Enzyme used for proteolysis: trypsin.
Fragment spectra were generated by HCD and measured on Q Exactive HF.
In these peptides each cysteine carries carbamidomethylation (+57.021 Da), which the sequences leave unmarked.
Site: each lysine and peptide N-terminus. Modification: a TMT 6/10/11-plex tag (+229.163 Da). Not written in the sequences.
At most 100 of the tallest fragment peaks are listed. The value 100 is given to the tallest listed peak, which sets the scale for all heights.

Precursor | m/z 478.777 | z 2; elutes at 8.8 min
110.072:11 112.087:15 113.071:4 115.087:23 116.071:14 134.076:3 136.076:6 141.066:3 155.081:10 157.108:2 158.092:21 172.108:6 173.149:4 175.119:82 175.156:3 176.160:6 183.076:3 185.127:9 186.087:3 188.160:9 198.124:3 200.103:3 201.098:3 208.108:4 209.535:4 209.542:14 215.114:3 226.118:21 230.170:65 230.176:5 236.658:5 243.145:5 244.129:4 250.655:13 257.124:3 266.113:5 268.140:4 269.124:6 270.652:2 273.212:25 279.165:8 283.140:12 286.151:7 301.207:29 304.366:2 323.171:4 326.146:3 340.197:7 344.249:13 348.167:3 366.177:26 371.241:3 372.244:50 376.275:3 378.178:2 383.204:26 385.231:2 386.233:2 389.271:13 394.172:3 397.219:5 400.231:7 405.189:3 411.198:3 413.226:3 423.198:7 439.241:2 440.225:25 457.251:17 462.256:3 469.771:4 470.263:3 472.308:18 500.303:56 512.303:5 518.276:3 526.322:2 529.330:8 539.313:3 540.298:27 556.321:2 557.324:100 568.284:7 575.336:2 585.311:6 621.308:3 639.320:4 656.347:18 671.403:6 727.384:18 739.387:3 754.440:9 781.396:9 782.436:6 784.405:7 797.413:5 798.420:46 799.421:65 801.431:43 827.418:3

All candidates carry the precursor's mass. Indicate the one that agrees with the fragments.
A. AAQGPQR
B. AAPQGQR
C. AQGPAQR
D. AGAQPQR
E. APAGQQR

Option A.

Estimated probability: 0.99
Marked peaks:
immonium R-NH3 112.087
GP internal 155.081
y1-H2O 157.108
y1-NH3 158.092
AQ-CO internal 172.108
y1 175.119
QG internal 186.087
PQ-CO internal 198.124
AQ internal 200.103
PQ internal 226.118
whole tag 230.170
AQG internal 257.124
a1 273.212
QGP internal 283.140
y2-NH3 286.151
b1 301.207
a2 344.249
b2 372.244
y3-NH3 383.204
y3 400.231
QGPQ internal 411.198
y4-H2O 439.241
y4-NH3 440.225
y4 457.251
p-H2O++ 469.771
p-NH3++ 470.263
a3 472.308
b3 500.303
a4 529.330
b4-H2O 539.313
b4-NH3 540.298
b4 557.324
y5-NH3 568.284
y5 585.311
y6-NH3 639.320
y6 656.347
a6 754.440
b6 782.436